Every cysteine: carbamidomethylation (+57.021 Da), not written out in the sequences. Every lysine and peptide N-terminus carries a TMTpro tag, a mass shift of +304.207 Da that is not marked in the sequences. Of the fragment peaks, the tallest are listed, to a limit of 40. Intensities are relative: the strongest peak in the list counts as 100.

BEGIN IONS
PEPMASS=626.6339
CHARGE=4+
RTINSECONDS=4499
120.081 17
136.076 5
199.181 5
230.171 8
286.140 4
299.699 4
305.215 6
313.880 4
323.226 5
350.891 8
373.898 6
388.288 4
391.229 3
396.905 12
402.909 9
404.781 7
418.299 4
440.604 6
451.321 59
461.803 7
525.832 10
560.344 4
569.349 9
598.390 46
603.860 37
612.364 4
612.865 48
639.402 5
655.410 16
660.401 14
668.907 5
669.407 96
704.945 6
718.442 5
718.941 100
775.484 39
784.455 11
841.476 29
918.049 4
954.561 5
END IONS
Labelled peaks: 451.321 is y1+ +K | 598.390 is y2+ +F | 299.699 is y2++ | 784.455 is y4+ +DA | 841.476 is y5+ +G | 954.561 is y6+ +I | 404.781 is b2++ +AK | 461.803 is b3++ +N | 525.832 is b4++ +Q | 569.349 is b5++ +S | 612.865 is b6++ +S | 669.407 is b7++ +L | 718.941 is b8++ +V | 775.484 is b9++ +L | 918.049 is b12++ +IGD | 560.344 is b5-H2O++ | 603.860 is b6-H2O++ | 660.401 is b7-H2O++ | 286.140 is internal IGD | 120.081 is F immonium | 305.215 is cleaved tag
Sequence: AKNQSSLVLIGDAFK
Posterior probability: 99%
Alternatives: nothing close
Precursor mass error: +2.9 ppm
Bond coverage: 13 of 14
Source protein: Myomesin 2 (Myom2, Q14BI5)
Measured neutral mass: 2502.506 Da
Stretches of unproven order: A1-K2

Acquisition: The biological material was derived from Mus musculus. Conditions of this sample: material: heart. Digestion of the proteins employed trypsin. Precursors were fragmented using HCD; instrument: Orbitrap Fusion Lumos.